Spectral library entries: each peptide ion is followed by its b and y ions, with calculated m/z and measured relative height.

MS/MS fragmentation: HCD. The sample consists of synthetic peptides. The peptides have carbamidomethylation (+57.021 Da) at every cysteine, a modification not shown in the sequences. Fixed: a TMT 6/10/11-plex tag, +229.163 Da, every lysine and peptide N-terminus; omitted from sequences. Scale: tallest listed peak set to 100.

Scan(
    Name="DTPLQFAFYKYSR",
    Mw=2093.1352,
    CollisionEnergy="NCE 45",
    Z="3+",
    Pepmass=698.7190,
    masses=[175.119,262.151,345.197,425.214,446.245,543.298,656.382,776.430,782.472,784.440,875.480,931.509,945.536,1002.546,1092.604,1149.614,1163.641,1310.709,1438.768],
    heights=[69,7,64,10,100,6,52,4,5,43,3,9,8,7,11,5,13,14,7],
    ion=["y1+","y2+","b1+","y3+","b2+","b3+","b4+","y10++","y4+","b5+","y12++","b6+","y5+","b7+","y6+","b8+","y7+","y8+","y9+"]
)

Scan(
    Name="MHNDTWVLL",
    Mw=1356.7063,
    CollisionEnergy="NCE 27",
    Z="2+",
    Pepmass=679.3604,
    masses=[245.186,344.254,364.173,414.697,498.270,507.737,557.271,613.813,727.339,828.387,1014.466,1113.535],
    heights=[14,2,2,22,1,96,100,20,4,11,9,11],
    ion=["y2+","y3+","b4++","b5++","b2+","b6++","b7++","b8++","b4+","b5+","b6+","b7+"]
)

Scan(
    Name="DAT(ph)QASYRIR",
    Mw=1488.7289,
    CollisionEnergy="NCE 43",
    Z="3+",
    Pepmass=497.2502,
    masses=[175.119,222.656,288.203,304.187,345.197,347.703,383.222,416.234,447.251,694.399,765.437],
    heights=[100,4,20,8,60,6,7,37,10,7,8],
    ion=["y1+","y3++","y2+","y4++","b1+","y5++","y6++","b2+","y7++","y5+","y6+"]
)

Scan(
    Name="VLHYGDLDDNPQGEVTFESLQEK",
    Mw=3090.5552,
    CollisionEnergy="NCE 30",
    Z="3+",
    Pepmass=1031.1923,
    masses=[329.239,376.276,442.323,457.750,505.318,514.292,571.806,579.382,629.319,633.377,686.341,734.867,742.445,746.461,798.896,827.407,833.493,860.951,891.928,914.493,941.463,962.536,1027.577,1109.604,1142.604,1210.652,1257.631,1309.720,1371.674,1438.763,1495.784],
    heights=[23,77,23,38,54,8,23,46,46,62,92,23,23,38,23,23,92,15,46,38,15,54,15,62,23,100,38,38,100,15,38],
    ion=["b1+","y1+","b2+","b6++","y2+","b7++","b8++","b3+","b9++","y3+","b10++","b11++","b4+","y4+","b12++","b13++","y5+","y13++","b14++","b6+","b15++","y6+","b7+","y7+","b8+","y8+","b9+","y9+","b10+","y10+","y11+"]
)

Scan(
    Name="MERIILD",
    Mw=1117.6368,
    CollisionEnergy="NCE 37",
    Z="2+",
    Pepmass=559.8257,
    masses=[247.129,361.211,379.724,380.223,436.765,490.253,493.307,646.354,758.441,872.523],
    heights=[43,38,34,42,100,33,72,8,17,16],
    ion=["y2+","b1+","y6++","b4++","b5++","b2+","b6++","b3+","y6+","b5+"]
)

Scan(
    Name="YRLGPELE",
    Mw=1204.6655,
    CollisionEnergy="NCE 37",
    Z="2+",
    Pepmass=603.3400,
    masses=[148.060,261.145,360.224,393.234,408.750,473.271,487.240,529.813,544.261,549.335,657.345,662.419,719.440,813.446,945.536],
    heights=[15,19,8,4,8,100,6,18,2,5,2,1,4,3,9],
    ion=["y1+","y2+","b4++","b1+","b5++","b6++","y4+","b7++","y5+","b2+","y6+","b3+","b4+","y7+","b6+"]
)

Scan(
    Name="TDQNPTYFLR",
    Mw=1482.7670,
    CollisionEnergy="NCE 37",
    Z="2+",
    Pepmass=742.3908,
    masses=[175.119,288.203,331.218,435.271,446.245,574.303,598.335,688.346,699.382,785.399,796.435,886.447,910.478,1038.537,1049.510,1153.564,1196.578],
    heights=[92,13,19,11,83,39,10,100,4,8,46,33,17,79,31,26,18],
    ion=["y1+","y2+","b1+","y3+","b2+","b3+","y4+","b4+","y5+","b5+","y6+","b6+","y7+","y8+","b7+","y9+","b8+"]
)

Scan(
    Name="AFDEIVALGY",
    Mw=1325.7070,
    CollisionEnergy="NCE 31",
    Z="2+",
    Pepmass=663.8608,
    masses=[182.081,239.103,352.187,423.224,563.303,692.345,805.429,904.498,975.535,1088.619,1145.640],
    heights=[8,11,4,1,8,41,100,35,56,3,2],
    ion=["y1+","y2+","y3+","y4+","b3+","b4+","b5+","b6+","b7+","b8+","b9+"]
)

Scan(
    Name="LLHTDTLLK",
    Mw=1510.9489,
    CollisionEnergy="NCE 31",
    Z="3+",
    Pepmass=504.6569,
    masses=[297.202,343.254,347.726,376.276,405.240,455.763,456.338,489.360,512.305,528.816,568.847,593.397,602.444,694.445,703.492,809.472,818.518,910.520,919.566,1023.604],
    heights=[32,7,21,63,75,56,38,100,12,2,2,22,31,2,31,4,20,2,8,1],
    ion=["b3++","b1+","b4++","y1+","b5++","b6++","b2+","y2+","b7++","y7++","b8++","b3+","y3+","b4+","y4+","b5+","y5+","b6+","y6+","b7+"]
)

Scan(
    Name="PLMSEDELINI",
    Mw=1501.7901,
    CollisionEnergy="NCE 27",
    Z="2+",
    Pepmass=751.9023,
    masses=[132.102,246.145,359.229,440.307,571.348,658.380,787.422,902.449,1031.492,1144.576,1257.660],
    heights=[4,63,10,6,14,7,15,18,94,100,60],
    ion=["y1+","y2+","y3+","b2+","b3+","b4+","b5+","b6+","b7+","b8+","b9+"]
)

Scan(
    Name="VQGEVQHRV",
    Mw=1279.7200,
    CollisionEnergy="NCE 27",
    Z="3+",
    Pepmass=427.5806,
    masses=[118.086,206.127,270.156,274.187,319.690,329.239,384.212,411.246,412.722,457.297,514.319,539.305,638.373,643.361,742.430,870.488],
    heights=[2,12,12,14,22,19,3,63,3,22,51,82,26,100,22,10],
    ion=["y1+","y3++","y4++","y2+","y5++","b1+","y6++","y3+","y7++","b2+","b3+","y4+","y5+","b4+","b5+","b6+"]
)